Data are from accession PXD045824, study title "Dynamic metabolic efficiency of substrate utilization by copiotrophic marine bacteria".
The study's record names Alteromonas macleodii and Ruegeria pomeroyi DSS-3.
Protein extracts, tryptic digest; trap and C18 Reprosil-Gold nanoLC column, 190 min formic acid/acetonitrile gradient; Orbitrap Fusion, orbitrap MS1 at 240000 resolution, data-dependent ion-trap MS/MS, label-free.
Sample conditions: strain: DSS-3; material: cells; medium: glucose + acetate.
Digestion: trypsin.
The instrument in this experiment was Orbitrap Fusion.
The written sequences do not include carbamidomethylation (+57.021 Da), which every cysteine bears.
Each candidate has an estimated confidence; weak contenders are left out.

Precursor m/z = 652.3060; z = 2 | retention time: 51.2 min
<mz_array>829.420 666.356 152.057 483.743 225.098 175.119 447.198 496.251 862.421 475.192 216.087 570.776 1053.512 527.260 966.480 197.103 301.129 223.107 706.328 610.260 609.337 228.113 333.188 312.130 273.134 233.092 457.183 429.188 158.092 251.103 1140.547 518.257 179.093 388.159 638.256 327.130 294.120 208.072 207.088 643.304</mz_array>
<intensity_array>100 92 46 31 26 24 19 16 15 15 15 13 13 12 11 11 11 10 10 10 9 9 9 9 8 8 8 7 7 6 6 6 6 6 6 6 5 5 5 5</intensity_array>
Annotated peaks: {"y1": 175.119, "y3": 333.188, "y4": 496.251, "y5": 609.337, "y6": 666.356, "y7": 829.420, "y8": 966.480, "y8 2+": 483.743, "y9": 1053.512, "y9 2+": 527.260, "y10": 1140.547, "y10 2+": 570.776, "b2": 251.103, "b4": 475.192, "b5": 638.256, "y1-NH3": 158.092, "y9-H2O 2+": 518.257, "b2-H2O": 233.092, "b4-H2O": 457.183, "a2": 223.107, "a4": 447.198, "a5": 610.260, "precursor-H2O 2+": 643.304, "int SH-CO": 197.103, "int SH-H2O": 207.088, "int SH": 225.098, "int HY-CO": 273.134, "int SSH-H2O": 294.120, "int HY": 301.129, "int SSH": 312.130, "int SHY": 388.159}
Sequences that fit:
* YSSHYGLYSAR [0.99]
Mods: none | Calculated mass: 1302.5993 Da | Share of listed intensity explained: 81% | Bonds covered: 9 of 10 | Protein's organism: Ruegeria pomeroyi | Observed mass: 1302.597 Da | Order taken from the database: S9-A10